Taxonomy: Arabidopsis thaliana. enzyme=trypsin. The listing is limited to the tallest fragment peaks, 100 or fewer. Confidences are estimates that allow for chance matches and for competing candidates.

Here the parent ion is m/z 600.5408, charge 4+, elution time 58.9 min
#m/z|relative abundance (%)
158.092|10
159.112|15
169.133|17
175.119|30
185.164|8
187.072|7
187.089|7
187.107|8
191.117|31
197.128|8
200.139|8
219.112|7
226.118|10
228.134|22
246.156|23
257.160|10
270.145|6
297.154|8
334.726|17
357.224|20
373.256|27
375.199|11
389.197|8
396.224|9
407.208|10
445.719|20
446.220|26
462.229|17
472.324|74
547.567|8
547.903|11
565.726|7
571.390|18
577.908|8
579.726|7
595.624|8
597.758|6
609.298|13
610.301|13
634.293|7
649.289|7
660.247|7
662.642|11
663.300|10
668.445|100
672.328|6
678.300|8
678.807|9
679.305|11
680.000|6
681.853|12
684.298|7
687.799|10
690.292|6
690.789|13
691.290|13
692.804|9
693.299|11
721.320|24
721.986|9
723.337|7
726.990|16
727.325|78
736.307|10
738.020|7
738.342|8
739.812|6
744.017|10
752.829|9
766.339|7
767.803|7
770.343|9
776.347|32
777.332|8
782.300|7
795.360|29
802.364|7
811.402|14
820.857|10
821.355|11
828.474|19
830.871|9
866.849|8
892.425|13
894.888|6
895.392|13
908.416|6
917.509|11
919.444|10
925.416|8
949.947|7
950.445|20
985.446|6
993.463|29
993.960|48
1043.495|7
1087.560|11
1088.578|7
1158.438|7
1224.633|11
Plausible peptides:
1. (+57.02)-LGSVSDYC(+57.02)VHHC(+57.02)VC(+57.02)PVVVVR, 0.70
2. another sequence or form, 0.30
Precursor neutral mass: 2398.134 Da
Marked peaks: 158.092 = y1-NH3; 175.119 = y1; 200.139 = a2; 228.134 = b2; 257.160 = y2-NH3; 297.154 = b3-H2O; 334.726 = y6^2; 373.256 = y3; 396.224 = b4-H2O; 472.324 = y4; 571.390 = y5; 577.908 = b14^3; 662.642 = y16^3; 668.445 = y6; 777.332 = b13-H2O^2; 828.474 = y7; 892.425 = y14^2; 949.947 = y15^2; 993.463 = y16^2; 993.960 = y16^2 M+1; 1224.633 = y10